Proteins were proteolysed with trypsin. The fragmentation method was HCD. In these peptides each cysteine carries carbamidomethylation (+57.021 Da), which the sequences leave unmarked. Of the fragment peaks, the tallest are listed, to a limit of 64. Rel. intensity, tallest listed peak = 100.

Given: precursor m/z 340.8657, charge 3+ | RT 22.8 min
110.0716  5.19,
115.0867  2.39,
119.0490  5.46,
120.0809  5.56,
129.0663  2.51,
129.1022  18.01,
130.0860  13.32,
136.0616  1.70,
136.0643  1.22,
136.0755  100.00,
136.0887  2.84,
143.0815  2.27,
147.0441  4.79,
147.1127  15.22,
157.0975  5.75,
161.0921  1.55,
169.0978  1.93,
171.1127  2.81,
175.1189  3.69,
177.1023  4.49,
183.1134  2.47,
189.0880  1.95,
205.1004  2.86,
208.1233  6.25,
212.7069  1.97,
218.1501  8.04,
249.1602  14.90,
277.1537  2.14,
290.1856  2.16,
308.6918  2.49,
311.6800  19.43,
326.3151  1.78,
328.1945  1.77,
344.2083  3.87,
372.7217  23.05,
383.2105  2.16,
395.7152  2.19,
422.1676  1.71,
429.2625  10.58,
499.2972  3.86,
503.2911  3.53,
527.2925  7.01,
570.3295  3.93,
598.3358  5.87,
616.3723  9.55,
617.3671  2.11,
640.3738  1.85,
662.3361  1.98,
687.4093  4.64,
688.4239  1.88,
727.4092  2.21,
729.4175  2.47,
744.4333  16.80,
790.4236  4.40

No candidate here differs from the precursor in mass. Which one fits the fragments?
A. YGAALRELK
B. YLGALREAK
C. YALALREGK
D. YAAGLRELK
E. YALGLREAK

Candidate B. Match counts for b and y ions: 2 for A, 11 for B, 3 for C, 2 for D and 6 for E.

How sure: 99%
Identified fragments: y1 (147.1127) | y2 (218.1501) | y4 (503.2911) | y5 (616.3723) | y5++ (308.6918) | y6 (687.4093) | y6++ (344.2083) | y7 (744.4333) | y7++ (372.7217) | y8++ (429.2625) | b2 (277.1537) | y1-H2O (129.1022) | y1-NH3 (130.0860) | y7-NH3 (727.4092) | a2 (249.1602) | int GA (129.0663) | int LG (171.1127) | imm Y (136.0755)